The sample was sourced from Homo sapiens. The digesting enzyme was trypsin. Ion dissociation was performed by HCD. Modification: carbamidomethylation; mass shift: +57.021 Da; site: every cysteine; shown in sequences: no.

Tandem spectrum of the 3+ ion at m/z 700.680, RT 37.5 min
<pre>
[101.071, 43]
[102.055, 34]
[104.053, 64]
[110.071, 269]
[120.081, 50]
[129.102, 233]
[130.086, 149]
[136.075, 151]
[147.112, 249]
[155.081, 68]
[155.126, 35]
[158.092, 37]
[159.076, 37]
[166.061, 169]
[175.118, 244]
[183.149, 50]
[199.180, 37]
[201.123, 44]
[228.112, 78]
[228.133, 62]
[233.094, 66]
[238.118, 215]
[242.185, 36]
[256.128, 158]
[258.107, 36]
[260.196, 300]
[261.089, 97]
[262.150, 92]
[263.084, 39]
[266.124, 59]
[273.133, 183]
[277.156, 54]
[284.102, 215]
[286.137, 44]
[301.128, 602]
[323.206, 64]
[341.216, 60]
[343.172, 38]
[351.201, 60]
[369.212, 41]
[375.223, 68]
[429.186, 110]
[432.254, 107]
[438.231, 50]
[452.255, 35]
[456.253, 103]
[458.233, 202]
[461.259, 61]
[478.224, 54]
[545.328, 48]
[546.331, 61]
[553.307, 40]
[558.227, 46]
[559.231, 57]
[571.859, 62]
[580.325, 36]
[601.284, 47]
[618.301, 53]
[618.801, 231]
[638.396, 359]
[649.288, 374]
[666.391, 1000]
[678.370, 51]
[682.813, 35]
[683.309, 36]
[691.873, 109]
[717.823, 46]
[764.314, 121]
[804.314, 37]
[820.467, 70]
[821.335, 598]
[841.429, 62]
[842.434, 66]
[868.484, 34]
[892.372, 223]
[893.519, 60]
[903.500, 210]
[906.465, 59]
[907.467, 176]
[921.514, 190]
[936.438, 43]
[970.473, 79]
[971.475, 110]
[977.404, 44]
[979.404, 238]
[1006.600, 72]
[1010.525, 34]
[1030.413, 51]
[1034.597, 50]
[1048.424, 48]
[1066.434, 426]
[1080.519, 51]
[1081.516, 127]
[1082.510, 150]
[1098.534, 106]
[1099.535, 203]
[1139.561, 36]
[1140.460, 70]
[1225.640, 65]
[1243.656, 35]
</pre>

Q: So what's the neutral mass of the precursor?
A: 2099.018 Da, where the mass equals 3 times (m/z − 1.00728).

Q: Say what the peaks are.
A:
- 175.118: y1 +R
- 262.150: y2 +S
- 478.224: y4 +SE
- 649.288: y6 +GN
- 764.314: y7 +D
- 821.335: y8 +G
- 892.372: y9 +A
- 979.404: y10 +S
- 1066.434: y11 +S
- 717.823: y15++
- 343.172: b3 +ARD
- 456.253: b4 +L
- 553.307: b5 +P
- 277.156: b5++
- 666.391: b6 +I
- 820.467: b8 +PG
- 921.514: b9 +T
- 461.259: b9++
- 1034.597: b10 +I
- 158.092: y1-NH3
- 804.314: y8-NH3
- 1048.424: y11-H2O
- 903.500: b9-H2O
- 452.255: b9-H2O++
- 638.396: a6
- 893.519: a9
- 1006.600: a10
- 238.118: internal-PGT-H2O
- 256.128: internal-PGT
- 369.212: internal-IPGT
- 102.055: Imm-E

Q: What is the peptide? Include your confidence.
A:
1) ARDLPIPGTISSAGDGNSESR (prob. 99%)